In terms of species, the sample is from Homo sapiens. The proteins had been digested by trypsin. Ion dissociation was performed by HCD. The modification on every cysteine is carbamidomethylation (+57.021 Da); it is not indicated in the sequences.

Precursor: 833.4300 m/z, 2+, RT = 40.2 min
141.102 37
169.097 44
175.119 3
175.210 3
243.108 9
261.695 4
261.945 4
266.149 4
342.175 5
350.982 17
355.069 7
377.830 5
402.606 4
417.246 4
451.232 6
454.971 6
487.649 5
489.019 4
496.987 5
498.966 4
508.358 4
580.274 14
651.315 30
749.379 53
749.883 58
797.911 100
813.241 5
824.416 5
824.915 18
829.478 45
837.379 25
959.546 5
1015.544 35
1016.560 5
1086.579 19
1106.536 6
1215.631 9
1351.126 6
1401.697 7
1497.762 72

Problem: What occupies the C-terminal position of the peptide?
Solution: That is arginine (R).

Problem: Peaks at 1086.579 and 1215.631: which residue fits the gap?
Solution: Observed 129.052, residue mass 129.043, matched to glutamate (E).

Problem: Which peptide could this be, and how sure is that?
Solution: APPGGAEAGEPTTLLQ(deam)R
Match probability: 99%
Other candidates: none in contention

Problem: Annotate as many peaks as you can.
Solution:
175.12 → y1
417.25 → y3
829.48 → y7
1015.54 → y9
1086.58 → y10
1215.63 → y11
1497.76 → y15
749.38 → y15^2
797.91 → y16^2
169.10 → b2
266.15 → b3
451.23 → b6
580.27 → b7
651.32 → b8
837.38 → b10
141.10 → a2
824.42 → precursor-H2O^2
824.92 → precursor-NH3^2
749.88 → y15^2 M+1

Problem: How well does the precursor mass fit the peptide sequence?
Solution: Theoretical m/z = 833.4258, thus error = +5.1 ppm.

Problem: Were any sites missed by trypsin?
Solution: Count: 0.

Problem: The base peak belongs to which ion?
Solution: The annotation at m/z 797.911 is y16^2, which stands for the last 16 residues (PPGGAEAGEPTTLLQR), charge 2+.